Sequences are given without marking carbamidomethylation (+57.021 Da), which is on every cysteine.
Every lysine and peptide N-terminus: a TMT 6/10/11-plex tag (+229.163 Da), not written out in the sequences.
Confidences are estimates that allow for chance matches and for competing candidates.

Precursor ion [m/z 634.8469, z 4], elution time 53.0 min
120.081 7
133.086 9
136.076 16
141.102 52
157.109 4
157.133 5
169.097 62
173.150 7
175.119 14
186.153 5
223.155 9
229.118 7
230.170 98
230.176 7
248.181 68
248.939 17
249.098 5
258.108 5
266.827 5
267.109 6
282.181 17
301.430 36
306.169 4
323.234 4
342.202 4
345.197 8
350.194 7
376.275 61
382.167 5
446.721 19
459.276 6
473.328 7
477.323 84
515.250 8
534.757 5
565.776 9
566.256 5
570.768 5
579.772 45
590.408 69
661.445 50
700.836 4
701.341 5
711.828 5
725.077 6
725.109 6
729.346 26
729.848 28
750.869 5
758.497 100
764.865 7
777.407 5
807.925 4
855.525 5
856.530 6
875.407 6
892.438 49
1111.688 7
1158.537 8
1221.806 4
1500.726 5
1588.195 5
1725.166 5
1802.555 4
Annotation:
y1 376.28
y2 477.32
y3 590.41
y4 661.45
y5 758.50
b1 345.20
b4 777.41
b5 892.44
b5++ 446.72
b6++ 515.25
b7 1158.54
b7++ 579.77
b9++ 700.84
b10++ 729.35
b11++ 764.87
b5-NH3 875.41
b7-H2O++ 570.77
int(PA-CO) 141.10
int(PA) 169.10
int(HE-H2O) 249.10
int(EGA) 258.11
int(HE) 267.11
int(LPA) 282.18
imm. F 120.08
intact tag 230.17
b9++ iso1 701.34
b10++ iso1 729.85
Candidate: DRFEDHEIEGAHLPALTK [0.99]
Modified residues: only the fixed ones
Chemical formula: C107[13C]8H180N28[15N]2O34
Precursor error: +3.8 ppm
Share of listed intensity explained: 72%
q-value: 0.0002
Source protein: SH3 and multiple ankyrin repeat domains protein 3 (Shank3, Q4ACU6)
Protein's organism: Mus musculus
Order taken from the database: R2-E4, I8-E9, H12-L13

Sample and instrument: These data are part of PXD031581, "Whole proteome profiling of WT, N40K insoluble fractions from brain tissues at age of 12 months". Sample from Mus musculus. Protein cleavage by trypsin. MS2 spectra: HCD, acquired on Q Exactive HF.